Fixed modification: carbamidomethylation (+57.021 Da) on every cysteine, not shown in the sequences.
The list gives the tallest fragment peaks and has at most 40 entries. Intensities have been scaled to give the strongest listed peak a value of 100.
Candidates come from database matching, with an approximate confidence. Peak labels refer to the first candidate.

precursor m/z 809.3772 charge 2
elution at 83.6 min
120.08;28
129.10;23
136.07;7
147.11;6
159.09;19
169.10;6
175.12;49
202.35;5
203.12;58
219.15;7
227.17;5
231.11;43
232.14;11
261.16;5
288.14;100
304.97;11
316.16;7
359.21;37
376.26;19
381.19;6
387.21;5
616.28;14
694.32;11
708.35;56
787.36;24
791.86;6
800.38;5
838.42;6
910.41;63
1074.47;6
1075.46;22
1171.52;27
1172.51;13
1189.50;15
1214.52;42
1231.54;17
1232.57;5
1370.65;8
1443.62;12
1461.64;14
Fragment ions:
- y1 +R, 175.12
- y2 +G, 232.14
- y6, 708.35
- y11, 1231.54
- y11^2+, 616.28
- y13^2+ +GV, 694.32
- b2 +MV, 231.11
- b3 +G, 288.14
- b4 +V, 387.21
- b9, 910.41
- y3-17, 316.16
- y11-17, 1214.52
- a2, 203.12
- a4, 359.21
- int(PA), 169.10
- immonium F, 120.08
What it could be:
* MVGVPAAFDMMLTGR with a sodium ion in place of a proton (+21.982 Da); the site is not settled (confidence 90%)
Protein: Trifunctional enzyme subunit alpha, mitochondrial (Hadha, Q8BMS1) | Position in protein: 191-205 | Organism: Mus musculus

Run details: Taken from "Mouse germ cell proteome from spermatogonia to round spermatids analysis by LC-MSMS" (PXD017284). Source organism: Mus musculus. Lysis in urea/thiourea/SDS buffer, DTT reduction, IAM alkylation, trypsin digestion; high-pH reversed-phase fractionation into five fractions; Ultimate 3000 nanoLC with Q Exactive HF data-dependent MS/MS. Sample conditions: material: male germ cells; fraction: fraction 5. Proteins were proteolysed with trypsin. Run on Q Exactive HF, fragmented with HCD.